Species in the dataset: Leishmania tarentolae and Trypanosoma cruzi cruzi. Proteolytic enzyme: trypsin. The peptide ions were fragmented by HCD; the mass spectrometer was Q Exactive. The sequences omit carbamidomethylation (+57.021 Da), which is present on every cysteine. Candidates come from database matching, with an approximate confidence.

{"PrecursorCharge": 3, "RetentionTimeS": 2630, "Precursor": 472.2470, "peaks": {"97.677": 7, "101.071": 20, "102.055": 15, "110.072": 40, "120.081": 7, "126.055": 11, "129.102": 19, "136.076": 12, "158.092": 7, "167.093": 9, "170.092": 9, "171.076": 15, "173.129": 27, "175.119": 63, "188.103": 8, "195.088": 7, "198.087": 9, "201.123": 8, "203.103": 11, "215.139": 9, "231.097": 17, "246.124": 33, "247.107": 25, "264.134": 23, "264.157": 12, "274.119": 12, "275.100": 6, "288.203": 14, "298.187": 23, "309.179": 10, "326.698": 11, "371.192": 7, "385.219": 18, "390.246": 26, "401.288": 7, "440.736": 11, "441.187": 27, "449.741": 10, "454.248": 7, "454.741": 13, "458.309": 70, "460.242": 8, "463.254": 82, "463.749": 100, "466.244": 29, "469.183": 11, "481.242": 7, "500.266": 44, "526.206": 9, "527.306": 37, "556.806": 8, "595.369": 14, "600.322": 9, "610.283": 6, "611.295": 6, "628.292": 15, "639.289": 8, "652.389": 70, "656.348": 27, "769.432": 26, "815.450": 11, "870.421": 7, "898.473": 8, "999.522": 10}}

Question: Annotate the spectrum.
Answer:
ion	m/z
y1+	175.119
y3+	390.246
y4+	527.306
y4++	264.157
y5+	656.348
y6+	769.432
y6++	385.219
y7+	898.473
y7++	449.741
y8+	999.522
y8++	500.266
y9++	556.806
y10++	600.322
y1-NH3+	158.092
y7-H2O++	440.736
b2-H2O+	198.087
b6-H2O+	628.292
b8-H2O+	870.421
a1+	101.071
a2+	188.103
p-H2O+++	466.244
E immonium	102.055
H immonium	110.072

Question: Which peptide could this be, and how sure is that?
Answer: QSSLTELEHSKR
Reliability: high, 99%
Next best: none close
Apparently also in the isolation window: QYGHGILR, 2+, precursor 472.26. Ions: y2+ 288.203, y3+ 401.288, y4+ 458.309, y5+ 595.369, y6+ 652.389, y7+ 815.450